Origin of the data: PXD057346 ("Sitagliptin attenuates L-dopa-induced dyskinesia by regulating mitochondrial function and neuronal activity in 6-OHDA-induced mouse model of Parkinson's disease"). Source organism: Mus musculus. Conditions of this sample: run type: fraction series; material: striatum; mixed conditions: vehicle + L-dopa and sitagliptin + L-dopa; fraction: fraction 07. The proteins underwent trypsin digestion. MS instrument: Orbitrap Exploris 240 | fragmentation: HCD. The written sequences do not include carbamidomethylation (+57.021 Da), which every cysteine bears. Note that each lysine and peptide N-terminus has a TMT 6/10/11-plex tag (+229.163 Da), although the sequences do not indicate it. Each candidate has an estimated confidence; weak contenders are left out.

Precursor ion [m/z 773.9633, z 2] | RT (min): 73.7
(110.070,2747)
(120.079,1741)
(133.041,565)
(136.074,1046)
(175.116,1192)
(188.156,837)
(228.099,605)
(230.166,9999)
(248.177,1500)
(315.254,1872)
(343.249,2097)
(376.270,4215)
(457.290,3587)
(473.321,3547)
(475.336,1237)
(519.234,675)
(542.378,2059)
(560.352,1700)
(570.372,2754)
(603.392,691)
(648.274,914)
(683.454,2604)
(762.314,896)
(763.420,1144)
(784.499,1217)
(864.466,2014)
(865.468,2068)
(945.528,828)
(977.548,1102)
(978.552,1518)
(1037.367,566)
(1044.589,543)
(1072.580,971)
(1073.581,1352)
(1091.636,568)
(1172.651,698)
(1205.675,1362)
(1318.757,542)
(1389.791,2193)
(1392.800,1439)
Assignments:
y1	376.27
y2	475.34
y3	603.39
y4	763.42
y5	864.47
y6	977.55
b1	343.25
b2	457.29
b3	570.37
b4	683.45
b5	784.50
b7	1072.58
a1	315.25
a3	542.38
a7	1044.59
imm C(cam)	133.04
tag ion	230.17
y5 iso1	865.47
Top hit: LNLLTCQVK
Probability: 99%
Alternative assignments: -
PTMs: only the fixed ones
Molecular formula: C63[13C]8H125N15[15N]2O18S
Theoretical neutral mass: 1545.9318 Da
Precursor error: -12.8 ppm
Intensity explained: 59%
Cleavages seen: 8 of 8
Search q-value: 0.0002
Neutral mass: 1545.912 Da
Order taken from the database: none